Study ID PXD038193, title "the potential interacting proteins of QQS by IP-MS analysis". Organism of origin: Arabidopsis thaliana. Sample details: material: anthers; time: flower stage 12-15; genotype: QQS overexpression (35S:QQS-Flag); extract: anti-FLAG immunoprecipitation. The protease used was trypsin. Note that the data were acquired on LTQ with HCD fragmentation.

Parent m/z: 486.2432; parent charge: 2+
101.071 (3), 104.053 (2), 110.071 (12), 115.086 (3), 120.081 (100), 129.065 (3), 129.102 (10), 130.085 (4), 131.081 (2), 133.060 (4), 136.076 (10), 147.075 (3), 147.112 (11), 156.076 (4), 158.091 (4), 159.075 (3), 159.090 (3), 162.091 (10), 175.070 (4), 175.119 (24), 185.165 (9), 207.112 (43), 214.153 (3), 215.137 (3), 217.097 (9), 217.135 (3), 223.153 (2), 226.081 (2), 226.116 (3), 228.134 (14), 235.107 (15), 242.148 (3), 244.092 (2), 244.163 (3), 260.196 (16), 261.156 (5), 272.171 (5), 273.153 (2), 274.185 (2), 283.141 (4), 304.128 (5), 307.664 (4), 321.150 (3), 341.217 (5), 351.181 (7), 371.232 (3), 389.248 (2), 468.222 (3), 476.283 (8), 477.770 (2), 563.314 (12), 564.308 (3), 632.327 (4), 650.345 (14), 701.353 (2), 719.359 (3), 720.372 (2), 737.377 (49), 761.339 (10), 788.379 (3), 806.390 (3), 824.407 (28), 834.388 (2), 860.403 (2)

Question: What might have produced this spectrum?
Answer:
* FSSSSSITR 99%

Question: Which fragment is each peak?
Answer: 120.08 is Imm-F, 147.08 is internal SS-28, 158.09 is y1-17, 175.07 is internal SS, 175.12 is y1, 207.11 is a2, 215.14 is internal IT, 217.10 is b2-18, 235.11 is b2, 273.15 is y5-18^2, 304.13 is b3-18, 389.25 is y3, 476.28 is y4, 563.31 is y5, 650.35 is y6, 719.36 is y7-18, 737.38 is y7, 824.41 is y8

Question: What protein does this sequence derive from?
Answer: DNA repair RAD52-like protein 2, chloroplastic (RAD52-2, Q9FIJ4), residues 68 to 76 (other genes whose proteins hold it: 1).